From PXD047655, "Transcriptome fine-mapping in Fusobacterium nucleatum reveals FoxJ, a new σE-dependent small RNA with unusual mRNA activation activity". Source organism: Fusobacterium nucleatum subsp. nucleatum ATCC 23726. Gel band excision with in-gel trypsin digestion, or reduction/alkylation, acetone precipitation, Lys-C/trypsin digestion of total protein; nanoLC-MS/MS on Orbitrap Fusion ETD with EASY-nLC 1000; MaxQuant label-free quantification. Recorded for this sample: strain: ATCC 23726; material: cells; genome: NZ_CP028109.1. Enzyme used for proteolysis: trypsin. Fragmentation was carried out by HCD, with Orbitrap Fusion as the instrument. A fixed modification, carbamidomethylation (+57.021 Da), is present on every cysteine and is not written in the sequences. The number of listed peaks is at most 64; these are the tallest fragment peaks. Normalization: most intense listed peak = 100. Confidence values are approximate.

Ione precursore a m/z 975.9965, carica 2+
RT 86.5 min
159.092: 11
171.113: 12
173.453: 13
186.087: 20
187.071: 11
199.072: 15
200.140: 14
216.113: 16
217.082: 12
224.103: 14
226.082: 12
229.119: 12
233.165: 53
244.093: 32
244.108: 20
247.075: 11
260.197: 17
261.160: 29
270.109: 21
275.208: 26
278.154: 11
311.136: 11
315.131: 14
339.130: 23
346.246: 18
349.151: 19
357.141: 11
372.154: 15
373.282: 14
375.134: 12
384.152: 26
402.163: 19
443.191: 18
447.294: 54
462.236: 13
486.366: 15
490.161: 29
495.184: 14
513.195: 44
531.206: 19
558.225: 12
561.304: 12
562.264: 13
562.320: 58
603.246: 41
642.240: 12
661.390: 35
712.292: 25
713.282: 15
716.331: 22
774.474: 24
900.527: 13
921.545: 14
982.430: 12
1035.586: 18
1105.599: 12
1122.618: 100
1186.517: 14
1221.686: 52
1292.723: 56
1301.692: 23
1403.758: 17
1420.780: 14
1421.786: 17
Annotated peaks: 275.208: y2 +KK; 346.246: y3 +A; 447.294: y4 +T; 562.320: y5 +D; 661.390: y6 +V; 774.474: y7 +L; 921.545: y8 +F; 1035.586: y9 +N; 1122.618: y10 +S; 1221.686: y11 +V; 1292.723: y12 +A; 1420.780: y13 +Q; 217.082: b2 +ES; 402.163: b4 +AN; 531.206: b5 +E; 1105.599: y10-NH3; 1403.758: y13-NH3; 199.072: b2-H2O; 270.109: b3-H2O; 384.152: b4-H2O; 513.195: b5-H2O; 642.240: b6-NH3; 712.292: b7-H2O; 713.282: b7-NH3; 171.113: internal-AV; 186.087: internal-AN; 200.140: internal-AK; 226.082: internal-NE-H2O; 233.165: internal-FL-CO; 244.093: internal-NE; 261.160: internal-FL; 315.131: internal-ANE; 349.151: internal-SNF; 372.154: internal-NEQ; 443.191: internal-ANEQ; 462.236: internal-SNFL; 1421.786: y13 isotope
Proposed sequence: ESANEQAVSNFLVDTAKK (0.99)
PTMs: none; Calculated mass: 1949.9694 Da; Mass error: +4.6 ppm; Backbone bonds with an ion: 14 of 17; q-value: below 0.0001; Protein: Cytosol non-specific dipeptidase (PSR69_06940, A0AAX3M9I9); Observed mass: 1949.978 Da; Residues whose order the peaks leave open: E1-S2, A3-N4